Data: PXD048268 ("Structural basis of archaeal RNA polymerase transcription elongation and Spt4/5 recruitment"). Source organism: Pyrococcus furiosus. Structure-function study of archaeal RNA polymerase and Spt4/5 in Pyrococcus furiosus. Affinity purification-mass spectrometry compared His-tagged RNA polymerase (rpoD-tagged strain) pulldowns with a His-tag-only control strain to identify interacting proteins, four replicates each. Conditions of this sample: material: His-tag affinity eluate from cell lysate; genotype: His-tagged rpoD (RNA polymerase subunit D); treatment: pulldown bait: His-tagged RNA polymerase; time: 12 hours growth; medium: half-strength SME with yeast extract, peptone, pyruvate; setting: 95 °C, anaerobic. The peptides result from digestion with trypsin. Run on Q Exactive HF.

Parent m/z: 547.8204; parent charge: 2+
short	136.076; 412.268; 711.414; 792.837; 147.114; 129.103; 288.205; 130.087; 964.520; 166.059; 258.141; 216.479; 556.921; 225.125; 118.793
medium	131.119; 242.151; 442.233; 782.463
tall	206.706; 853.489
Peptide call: IQAALRPPTAG (prob. 0.90)
Modified residues: none
Calculated monoisotopic mass: 1093.6244 Da
Precursor error: +1.7 ppm
Matched intensity: 44%
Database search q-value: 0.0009
Source protein: Prefoldin subunit beta (pfdB, Q8U3S3)
Location: 107-117
Protein's organism: Pyrococcus furiosus
Observed mass: 1093.626 Da
Order not fixed by the main ion series: I1-Q2, L5-R6, P7-G11
Peak identities: 442.23 -> y5+ | 711.41 -> y7+ | 782.46 -> y8+ | 853.49 -> y9+ | 242.15 -> b2+ | 964.52 -> y10-NH3+ | 225.13 -> b2-NH3+ | 412.27 -> int(AALR)